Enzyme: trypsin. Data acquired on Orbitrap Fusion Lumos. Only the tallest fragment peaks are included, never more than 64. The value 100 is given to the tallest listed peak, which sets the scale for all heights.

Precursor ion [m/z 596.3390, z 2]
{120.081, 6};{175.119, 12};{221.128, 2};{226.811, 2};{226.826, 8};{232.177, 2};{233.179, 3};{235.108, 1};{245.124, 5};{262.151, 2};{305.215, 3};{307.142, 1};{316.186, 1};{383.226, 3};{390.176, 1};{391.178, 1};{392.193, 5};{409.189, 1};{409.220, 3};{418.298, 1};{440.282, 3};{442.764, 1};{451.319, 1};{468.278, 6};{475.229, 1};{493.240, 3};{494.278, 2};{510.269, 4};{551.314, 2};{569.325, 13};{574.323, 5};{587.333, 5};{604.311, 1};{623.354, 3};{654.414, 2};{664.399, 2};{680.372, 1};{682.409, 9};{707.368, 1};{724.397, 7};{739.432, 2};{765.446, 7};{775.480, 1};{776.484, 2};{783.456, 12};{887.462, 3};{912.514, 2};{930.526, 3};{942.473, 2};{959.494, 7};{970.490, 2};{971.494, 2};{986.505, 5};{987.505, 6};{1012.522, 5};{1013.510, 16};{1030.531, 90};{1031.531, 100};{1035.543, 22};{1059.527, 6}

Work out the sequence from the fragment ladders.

The precursor has m/z 596.3390 and charge 2+, which gives a neutral mass of 1190.663 Da.

y series, C-terminal residue first, counted from water plus a proton (19.018):
y1 175.119: +156.101 = R
y2 262.151: +87.032 = S
y3 409.220: +147.069 = F
y4 510.269: +101.049 = T
y5 623.354: +113.085 = L/I
y6 724.397: +101.043 = T
Step from the last y ion to MH+: 467.27 = Y with the terminal +304.21

The b ladder begins at 1.007 (a proton) and is read from the N-terminus:
b1 468.278: +467.271 = Y with the terminal +304.21
b2 569.325: +101.047 = T
b3 682.409: +113.084 = L/I
b4 783.456: +101.047 = T
b5 930.526: +147.070 = F
Step from the last b ion to MH+ less water: 243.13 = maybe R + S; order not shown

We match the spectrum to [TMTpro]-YTITFSR, calculated mass 1190.662 Da. Note that the steps do not separate L from I.

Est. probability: 99%
Fragment ions:
F immonium 120.081
y1 175.119
y2-NH3 245.124
y2 262.151
whole tag 305.215
internal-TIT 316.186
y3-NH3 392.193
y3 409.220
a1 440.282
b1 468.278
y4-NH3 493.240
y4 510.269
b2-H2O 551.314
b2 569.325
precursor-H2O^2+ 587.333
y5 623.354
a3 654.414
b3-H2O 664.399
b3 682.409
y6-NH3 707.368
y6 724.397
b4-H2O 765.446
b4 783.456
b5-H2O 912.514
b5 930.526